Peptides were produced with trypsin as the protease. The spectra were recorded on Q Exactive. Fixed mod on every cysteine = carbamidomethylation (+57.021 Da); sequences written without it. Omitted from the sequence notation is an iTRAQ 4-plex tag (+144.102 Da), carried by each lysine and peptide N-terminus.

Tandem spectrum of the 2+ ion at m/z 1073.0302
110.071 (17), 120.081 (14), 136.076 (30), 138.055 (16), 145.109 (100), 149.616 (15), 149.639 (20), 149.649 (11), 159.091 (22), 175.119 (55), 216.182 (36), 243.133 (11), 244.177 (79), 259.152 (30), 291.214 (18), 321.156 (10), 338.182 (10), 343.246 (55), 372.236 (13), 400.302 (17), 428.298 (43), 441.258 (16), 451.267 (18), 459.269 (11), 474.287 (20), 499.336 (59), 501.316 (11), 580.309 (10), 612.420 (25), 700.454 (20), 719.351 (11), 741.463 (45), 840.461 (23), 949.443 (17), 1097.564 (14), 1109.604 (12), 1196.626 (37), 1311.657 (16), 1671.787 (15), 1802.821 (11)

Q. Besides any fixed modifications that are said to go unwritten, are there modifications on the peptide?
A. The answer is no.

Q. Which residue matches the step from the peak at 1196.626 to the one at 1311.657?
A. The residue matching the gap of 115.031 is aspartate (D), residue mass 115.027.

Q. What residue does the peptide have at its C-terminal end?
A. R, arginine.

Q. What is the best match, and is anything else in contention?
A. VVMGSSEDVQEFLEIYR, probability 0.99

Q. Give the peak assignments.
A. [(175.119, "y1"), (338.182, "y2"), (451.267, "y3"), (580.309, "y4"), (840.461, "y6"), (1097.564, "y8"), (1196.626, "y9"), (1311.657, "y10"), (1671.787, "y14"), (1802.821, "y15"), (244.177, "b1"), (343.246, "b2"), (474.287, "b3"), (949.443, "b8"), (321.156, "y2-17"), (216.182, "a1"), (243.133, "internal LE"), (120.081, "F immonium"), (136.076, "Y immonium"), (145.109, "intact tag")]

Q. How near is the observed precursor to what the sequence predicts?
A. By calculation the m/z is 1073.0364, which means an error of -5.7 ppm.

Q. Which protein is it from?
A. Fructose-1,6-bisphosphatase 1 (Fbp1, Q9QXD6), residues 317 to 333.

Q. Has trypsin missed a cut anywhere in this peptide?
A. No.

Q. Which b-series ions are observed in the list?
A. b1, b2, b3 and b8.